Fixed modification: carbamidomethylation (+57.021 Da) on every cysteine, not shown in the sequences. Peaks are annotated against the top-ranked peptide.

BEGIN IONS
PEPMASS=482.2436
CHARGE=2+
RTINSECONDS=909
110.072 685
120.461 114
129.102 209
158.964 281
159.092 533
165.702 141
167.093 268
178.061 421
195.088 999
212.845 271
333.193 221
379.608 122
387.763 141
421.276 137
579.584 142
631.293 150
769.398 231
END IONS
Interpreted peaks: immonium H 110.072, y1-H2O 129.102, immonium W 159.092, a2 167.093, b2 195.088, y2 333.193, b6 631.293, y6 769.398
Possible identities: {"GHELGHWK": "unlikely, 30%", "another sequence or form": "likely, 70%"}
Observed mass: 962.473 Da

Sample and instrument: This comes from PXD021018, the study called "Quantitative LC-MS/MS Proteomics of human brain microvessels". Species: Homo sapiens. Sample details: material: brain microvessels; extract: tryptic peptides (FASP). Digestion: trypsin. Acquisition details: instrument Q Exactive HF, fragmentation HCD.